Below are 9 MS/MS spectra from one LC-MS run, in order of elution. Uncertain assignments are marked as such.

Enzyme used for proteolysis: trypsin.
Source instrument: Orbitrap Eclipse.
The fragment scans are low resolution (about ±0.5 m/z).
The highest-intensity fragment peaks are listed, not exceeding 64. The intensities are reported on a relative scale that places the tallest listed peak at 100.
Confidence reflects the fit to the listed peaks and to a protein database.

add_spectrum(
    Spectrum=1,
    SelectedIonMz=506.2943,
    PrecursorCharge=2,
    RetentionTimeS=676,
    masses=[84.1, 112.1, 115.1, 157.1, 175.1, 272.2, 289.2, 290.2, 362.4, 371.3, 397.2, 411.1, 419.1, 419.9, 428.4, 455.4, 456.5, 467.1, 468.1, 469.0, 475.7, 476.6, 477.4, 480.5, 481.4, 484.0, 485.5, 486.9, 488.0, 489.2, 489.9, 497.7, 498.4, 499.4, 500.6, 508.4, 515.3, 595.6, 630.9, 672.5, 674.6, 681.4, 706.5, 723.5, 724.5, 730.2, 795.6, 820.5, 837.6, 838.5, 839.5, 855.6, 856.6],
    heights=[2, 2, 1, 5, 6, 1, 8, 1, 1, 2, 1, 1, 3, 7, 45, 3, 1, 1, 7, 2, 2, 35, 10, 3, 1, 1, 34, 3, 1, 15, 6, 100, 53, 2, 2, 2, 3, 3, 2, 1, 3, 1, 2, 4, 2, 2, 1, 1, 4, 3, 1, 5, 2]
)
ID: RAIRPENR, 55%
Precursor neutral mass: 1010.574 Da
Fragment ions: 175.1 is y1; 289.2 is y2; 515.3 is y4; 855.6 is y7; 428.4 is y7 2+; 723.5 is b6; 157.1 is y1-H2O; 480.5 is b4-NH3; 497.7 is precursor-H2O 2+; 481.4 is b4-NH3 M+1; 724.5 is b6 M+1; 856.6 is y7 M+1

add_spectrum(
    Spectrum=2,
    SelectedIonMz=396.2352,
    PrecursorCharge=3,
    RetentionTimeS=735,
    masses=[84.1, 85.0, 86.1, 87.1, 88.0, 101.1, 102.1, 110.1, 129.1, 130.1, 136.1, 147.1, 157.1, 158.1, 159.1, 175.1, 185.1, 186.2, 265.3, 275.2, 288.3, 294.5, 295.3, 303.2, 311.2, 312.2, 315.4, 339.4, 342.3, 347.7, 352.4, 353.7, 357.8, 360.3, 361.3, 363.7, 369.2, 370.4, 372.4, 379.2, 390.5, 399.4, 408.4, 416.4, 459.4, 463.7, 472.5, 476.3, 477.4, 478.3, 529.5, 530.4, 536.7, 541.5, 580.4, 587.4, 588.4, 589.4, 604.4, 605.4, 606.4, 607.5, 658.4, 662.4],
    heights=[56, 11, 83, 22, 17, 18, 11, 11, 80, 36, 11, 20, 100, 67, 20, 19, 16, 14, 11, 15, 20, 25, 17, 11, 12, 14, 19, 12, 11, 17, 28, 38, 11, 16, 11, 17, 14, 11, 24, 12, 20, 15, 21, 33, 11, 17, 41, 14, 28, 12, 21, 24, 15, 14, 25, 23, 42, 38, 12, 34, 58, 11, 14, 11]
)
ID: RTIASTPATLR, 35%; EQNKVATIKR, 15%
Precursor neutral mass: 1185.684 Da
Fragment ions for the first candidate: 175.1 is y1; 288.3 is y2; 658.4 is y6; 265.3 is b5 2+; 157.1 is y1-H2O; 129.1 is a1; 86.1 is Imm-L/I

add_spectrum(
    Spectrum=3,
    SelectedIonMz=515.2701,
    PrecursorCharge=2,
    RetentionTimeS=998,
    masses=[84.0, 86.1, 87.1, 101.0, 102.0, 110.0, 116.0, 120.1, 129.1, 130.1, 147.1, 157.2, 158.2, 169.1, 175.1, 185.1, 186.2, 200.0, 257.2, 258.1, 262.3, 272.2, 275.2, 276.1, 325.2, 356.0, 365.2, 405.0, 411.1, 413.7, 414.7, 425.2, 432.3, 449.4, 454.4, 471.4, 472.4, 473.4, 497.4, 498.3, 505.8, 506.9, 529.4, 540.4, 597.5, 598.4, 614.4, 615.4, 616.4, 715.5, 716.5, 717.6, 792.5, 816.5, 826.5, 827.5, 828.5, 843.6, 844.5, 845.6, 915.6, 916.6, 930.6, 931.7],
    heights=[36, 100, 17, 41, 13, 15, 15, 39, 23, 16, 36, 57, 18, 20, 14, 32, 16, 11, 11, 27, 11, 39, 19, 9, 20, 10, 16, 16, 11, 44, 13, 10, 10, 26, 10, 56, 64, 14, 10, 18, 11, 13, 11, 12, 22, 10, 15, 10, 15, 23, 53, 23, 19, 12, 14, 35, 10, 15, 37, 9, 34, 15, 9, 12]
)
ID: AGGDLSLSPGR, 75%
Precursor neutral mass: 1028.526 Da
Fragment ions: 175.1 is y1; 529.4 is y5; 616.4 is y6; 365.2 is y7 2+; 844.5 is y8; 129.1 is b2; 614.4 is b7; 157.2 is y1-H2O; 826.5 is y8-H2O; 101.0 is a2; 86.1 is Imm-L/I; 845.6 is y8 M+1

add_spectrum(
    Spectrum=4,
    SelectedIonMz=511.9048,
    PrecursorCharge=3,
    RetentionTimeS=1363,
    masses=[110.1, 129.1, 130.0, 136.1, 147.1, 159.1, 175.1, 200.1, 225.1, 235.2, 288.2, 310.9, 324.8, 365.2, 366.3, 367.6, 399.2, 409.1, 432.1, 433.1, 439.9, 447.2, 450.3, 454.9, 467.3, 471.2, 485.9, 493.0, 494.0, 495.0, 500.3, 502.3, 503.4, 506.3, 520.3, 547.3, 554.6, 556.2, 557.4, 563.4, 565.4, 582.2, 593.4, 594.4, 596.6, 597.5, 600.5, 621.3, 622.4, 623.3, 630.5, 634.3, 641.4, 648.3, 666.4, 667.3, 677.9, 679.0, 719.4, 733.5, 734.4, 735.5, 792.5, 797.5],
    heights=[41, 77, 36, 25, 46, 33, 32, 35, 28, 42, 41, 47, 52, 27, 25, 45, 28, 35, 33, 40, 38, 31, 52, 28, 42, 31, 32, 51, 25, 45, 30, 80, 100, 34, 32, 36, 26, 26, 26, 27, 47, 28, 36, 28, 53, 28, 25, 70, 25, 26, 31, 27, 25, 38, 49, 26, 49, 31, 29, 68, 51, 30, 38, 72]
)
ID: HPESNTAGM[Oxidation]DIFAK, 85%
Mods: oxidation on M9; Chemical formula: C65H100N18O23S; Intensity explained: 21%; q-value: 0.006; Precursor neutral mass: 1532.693 Da
Fragment ions: 147.1 is y1; 365.2 is y3; 593.4 is y5; 797.5 is y7; 399.2 is y7 2+; 235.2 is b2; 565.4 is b5; 666.4 is b6; 471.2 is b9 2+; 641.4 is y12-H2O 2+; 719.4 is b7-H2O; 506.3 is precursor-H2O 3+; 110.1 is Imm-H; 667.3 is b6 M+1

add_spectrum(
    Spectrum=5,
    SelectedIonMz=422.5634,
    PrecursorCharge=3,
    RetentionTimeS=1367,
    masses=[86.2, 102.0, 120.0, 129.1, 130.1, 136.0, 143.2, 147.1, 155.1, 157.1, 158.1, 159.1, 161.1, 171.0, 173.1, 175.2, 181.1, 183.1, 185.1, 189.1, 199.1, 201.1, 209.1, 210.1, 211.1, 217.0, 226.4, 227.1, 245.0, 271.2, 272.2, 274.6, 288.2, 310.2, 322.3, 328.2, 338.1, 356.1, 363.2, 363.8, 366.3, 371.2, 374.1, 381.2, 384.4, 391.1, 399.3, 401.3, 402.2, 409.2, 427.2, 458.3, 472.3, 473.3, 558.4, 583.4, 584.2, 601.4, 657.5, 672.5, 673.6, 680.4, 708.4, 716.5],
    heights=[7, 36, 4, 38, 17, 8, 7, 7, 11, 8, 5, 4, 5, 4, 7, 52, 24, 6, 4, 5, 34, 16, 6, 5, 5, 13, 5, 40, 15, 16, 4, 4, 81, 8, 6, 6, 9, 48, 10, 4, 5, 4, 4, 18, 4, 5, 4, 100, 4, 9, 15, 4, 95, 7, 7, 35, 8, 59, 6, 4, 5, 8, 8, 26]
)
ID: not identified
Precursor neutral mass: 1264.668 Da

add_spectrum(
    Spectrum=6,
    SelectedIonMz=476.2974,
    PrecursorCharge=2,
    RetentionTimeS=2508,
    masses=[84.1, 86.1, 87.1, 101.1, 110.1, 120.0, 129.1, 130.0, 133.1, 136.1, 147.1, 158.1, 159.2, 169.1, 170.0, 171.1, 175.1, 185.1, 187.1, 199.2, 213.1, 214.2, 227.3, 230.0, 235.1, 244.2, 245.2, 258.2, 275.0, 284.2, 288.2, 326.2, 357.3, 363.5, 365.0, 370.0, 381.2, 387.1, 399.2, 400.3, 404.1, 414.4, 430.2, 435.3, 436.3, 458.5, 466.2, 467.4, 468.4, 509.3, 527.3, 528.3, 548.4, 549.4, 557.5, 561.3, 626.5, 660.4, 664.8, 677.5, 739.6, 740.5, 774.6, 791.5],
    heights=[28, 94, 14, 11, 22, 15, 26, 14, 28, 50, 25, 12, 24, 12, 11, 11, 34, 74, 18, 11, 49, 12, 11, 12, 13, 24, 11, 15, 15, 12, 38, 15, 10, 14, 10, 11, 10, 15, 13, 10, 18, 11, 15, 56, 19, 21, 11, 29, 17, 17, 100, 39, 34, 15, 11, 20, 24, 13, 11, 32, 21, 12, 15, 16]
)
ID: VLLVPGPEK, 85%
Mods: none; Chemical formula: C45H78N10O12; Intensity explained: 38%; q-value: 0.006; Precursor neutral mass: 950.580 Da
Fragment ions: 147.1 is y1; 430.2 is y4; 527.3 is y5; 626.5 is y6; 739.6 is y7; 213.1 is b2; 326.2 is b3; 129.1 is y1-H2O; 258.2 is y2-H2O; 185.1 is a2; 467.4 is precursor-H2O 2+; 86.1 is Imm-L/I; 528.3 is y5 M+1; 740.5 is y7 M+1

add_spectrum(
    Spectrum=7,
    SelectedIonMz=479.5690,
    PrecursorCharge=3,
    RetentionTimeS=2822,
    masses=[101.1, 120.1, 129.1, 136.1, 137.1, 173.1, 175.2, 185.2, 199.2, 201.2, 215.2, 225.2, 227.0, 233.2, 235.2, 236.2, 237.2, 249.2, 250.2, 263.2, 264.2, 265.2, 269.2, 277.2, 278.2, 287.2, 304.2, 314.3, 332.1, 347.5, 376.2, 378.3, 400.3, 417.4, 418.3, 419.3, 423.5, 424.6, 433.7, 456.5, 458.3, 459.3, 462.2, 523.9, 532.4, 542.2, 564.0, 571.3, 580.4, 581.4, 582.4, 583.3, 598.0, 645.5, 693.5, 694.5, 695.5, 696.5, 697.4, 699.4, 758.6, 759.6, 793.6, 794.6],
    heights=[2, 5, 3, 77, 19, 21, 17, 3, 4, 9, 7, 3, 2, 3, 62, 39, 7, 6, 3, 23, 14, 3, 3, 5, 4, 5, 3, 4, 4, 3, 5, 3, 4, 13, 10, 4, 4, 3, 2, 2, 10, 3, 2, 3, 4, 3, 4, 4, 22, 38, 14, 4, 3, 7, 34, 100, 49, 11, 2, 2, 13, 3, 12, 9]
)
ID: no confident match
Precursor neutral mass: 1435.685 Da

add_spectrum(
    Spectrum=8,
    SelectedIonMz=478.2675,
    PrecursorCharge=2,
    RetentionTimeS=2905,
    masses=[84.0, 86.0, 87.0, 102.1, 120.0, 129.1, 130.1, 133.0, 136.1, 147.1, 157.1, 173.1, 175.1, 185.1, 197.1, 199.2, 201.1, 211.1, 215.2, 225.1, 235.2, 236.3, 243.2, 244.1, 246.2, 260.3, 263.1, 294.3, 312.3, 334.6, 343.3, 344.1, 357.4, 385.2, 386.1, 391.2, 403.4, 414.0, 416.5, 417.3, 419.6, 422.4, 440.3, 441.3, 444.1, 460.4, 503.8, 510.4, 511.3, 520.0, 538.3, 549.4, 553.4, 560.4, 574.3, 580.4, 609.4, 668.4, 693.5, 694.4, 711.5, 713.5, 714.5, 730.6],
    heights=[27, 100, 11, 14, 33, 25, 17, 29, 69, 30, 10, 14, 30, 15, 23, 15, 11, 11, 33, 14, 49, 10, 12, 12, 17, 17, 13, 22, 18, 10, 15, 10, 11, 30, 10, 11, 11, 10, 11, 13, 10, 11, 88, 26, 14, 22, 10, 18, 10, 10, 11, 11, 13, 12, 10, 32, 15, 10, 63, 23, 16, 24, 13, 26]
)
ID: ELC[Carbamidomethyl]LPPVK, 98%
Mods: carbamidomethylation on C3; Chemical formula: C43H74N10O12S; Intensity explained: 36%; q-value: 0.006; Precursor neutral mass: 954.520 Da
Fragment ions: 147.1 is y1; 246.2 is y2; 343.3 is y3; 440.3 is y4; 553.4 is y5; 713.5 is y6; 357.4 is y6 2+; 243.2 is b2; 403.4 is b3; 129.1 is y1-H2O; 225.1 is b2-H2O; 385.2 is b3-H2O; 102.1 is a1; 215.2 is a2; 86.0 is Imm-L/I; 386.1 is b3-H2O M+1; 441.3 is y4 M+1; 714.5 is y6 M+1

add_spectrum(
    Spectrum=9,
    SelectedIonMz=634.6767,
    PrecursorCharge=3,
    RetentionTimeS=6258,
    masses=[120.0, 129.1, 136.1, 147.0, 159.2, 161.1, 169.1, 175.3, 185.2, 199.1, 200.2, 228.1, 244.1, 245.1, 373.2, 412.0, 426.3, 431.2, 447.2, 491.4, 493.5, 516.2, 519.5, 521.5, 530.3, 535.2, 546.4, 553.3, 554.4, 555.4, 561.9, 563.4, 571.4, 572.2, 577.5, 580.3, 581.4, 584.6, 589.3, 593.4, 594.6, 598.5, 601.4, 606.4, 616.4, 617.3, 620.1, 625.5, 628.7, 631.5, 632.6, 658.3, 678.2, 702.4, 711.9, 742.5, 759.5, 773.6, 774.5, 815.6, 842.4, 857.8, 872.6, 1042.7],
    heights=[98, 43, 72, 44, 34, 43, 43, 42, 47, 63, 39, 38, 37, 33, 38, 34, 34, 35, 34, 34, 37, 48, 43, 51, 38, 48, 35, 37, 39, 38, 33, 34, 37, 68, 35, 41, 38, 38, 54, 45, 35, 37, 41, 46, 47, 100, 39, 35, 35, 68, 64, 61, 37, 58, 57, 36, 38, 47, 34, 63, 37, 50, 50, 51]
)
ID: TSPDAFVQLALQLAHYK, 70%
Precursor neutral mass: 1901.008 Da
Fragment ions: 147.0 is y1; 447.2 is y3; 631.5 is y5; 759.5 is y6; 872.6 is y7; 857.8 is y15 2+; 516.2 is b10 2+; 161.1 is a2; 572.2 is b11 2+ or y15 3+; 120.0 is Imm-F; 136.1 is Imm-Y